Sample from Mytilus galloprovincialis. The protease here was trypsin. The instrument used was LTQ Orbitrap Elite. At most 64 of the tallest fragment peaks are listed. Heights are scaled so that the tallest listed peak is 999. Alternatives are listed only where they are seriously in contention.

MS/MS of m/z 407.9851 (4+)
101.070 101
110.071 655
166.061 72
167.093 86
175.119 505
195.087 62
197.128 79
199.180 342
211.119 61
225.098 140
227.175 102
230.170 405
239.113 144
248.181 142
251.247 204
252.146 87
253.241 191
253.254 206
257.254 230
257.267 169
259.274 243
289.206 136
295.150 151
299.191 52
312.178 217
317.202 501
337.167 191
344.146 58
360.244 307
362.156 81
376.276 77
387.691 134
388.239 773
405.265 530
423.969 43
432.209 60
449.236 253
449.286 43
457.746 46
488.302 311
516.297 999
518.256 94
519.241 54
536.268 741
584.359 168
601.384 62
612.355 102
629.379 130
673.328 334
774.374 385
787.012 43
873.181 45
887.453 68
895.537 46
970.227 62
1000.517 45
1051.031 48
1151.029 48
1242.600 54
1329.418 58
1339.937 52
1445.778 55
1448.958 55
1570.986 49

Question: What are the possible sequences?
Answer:
1. [TMT6plex]-SAQILLTHSHHR (prob. 0.99)

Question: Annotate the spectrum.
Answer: 175.12 y1, 312.18 y2, 449.24 y3, 536.27 y4, 673.33 y5, 337.17 y5++, 774.37 y6, 387.69 y6++, 887.45 y7, 317.20 b1, 388.24 b2, 516.30 b3, 629.38 b4, 295.15 y2-NH3, 432.21 y3-NH3, 518.26 y4-H2O, 519.24 y4-NH3, 612.36 b4-NH3, 289.21 a1, 360.24 a2, 488.30 a3, 601.38 a4, 199.18 internal-IL-CO, 211.12 internal-TH-CO, 225.10 internal-HS, 227.18 internal-IL, 239.11 internal-TH, 344.15 internal-HSH-H2O, 362.16 internal-HSH, 101.07 Imm-Q, 110.07 Imm-H, 230.17 cleaved tag

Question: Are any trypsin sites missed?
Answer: No site was missed.

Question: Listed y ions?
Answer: y1, y2, y3, y4, y5, y6 and y7.

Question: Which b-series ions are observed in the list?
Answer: b1, b2, b3 and b4.

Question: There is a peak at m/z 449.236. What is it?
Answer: You are looking at y3 at m/z 449.236, which corresponds to the last 3 residues (HHR), charge 1+.